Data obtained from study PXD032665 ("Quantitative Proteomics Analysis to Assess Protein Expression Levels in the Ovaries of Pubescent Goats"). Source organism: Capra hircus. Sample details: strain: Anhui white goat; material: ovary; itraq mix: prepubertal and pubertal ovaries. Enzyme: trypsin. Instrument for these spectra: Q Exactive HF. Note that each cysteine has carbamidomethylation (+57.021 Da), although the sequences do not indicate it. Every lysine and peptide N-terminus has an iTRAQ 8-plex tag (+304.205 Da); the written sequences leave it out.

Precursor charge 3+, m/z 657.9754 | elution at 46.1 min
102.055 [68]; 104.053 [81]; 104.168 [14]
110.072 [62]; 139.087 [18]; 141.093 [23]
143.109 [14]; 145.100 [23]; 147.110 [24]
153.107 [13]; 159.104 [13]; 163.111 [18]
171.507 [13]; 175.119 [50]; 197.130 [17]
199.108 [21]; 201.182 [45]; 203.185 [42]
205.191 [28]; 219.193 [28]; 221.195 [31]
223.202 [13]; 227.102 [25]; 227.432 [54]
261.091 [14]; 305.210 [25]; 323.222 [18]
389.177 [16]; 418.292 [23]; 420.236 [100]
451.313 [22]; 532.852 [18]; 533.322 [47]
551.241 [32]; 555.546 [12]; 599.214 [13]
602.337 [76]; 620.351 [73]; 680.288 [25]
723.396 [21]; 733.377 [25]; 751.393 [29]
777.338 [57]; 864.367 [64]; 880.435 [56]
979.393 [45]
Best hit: DISMEIDSPENMMR (confident)
Elemental formula: C73[13C]7H134N21[15N]O29S3
Calculated mass: 1970.9054 Da
Bonds covered: 11 of 13
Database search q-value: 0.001
Observed mass: 1970.904 Da
Peaks accounted for:
102.055 [68] "imm(E)"; 104.053 [81] "imm(M)"; 104.168 [14] "none"
110.072 [62] "none"; 139.087 [18] "none"; 141.093 [23] "none"
143.109 [14] "none"; 145.100 [23] "none"; 147.110 [24] "none"
153.107 [13] "none"; 159.104 [13] "none"; 163.111 [18] "none"
171.507 [13] "none"; 175.119 [50] "y1"; 197.130 [17] "none"
199.108 [21] "int(PE-CO)"; 201.182 [45] "none"; 203.185 [42] "none"
205.191 [28] "none"; 219.193 [28] "none"; 221.195 [31] "none"
223.202 [13] "none"; 227.102 [25] "int(PE)"; 227.432 [54] "none"
261.091 [14] "int(ME)"; 305.210 [25] "cleaved tag"; 323.222 [18] "none"
389.177 [16] "y6 2+"; 418.292 [23] "none"; 420.236 [100] "b1"
451.313 [22] "none"; 532.852 [18] "none"; 533.322 [47] "b2"
551.241 [32] "y4"; 555.546 [12] "none"; 599.214 [13] "none"
602.337 [76] "b3-H2O"; 620.351 [73] "b3"; 680.288 [25] "y5"
723.396 [21] "a4"; 733.377 [25] "b4-H2O"; 751.393 [29] "b4"
777.338 [57] "y6"; 864.367 [64] "y7"; 880.435 [56] "b5"
979.393 [45] "y8"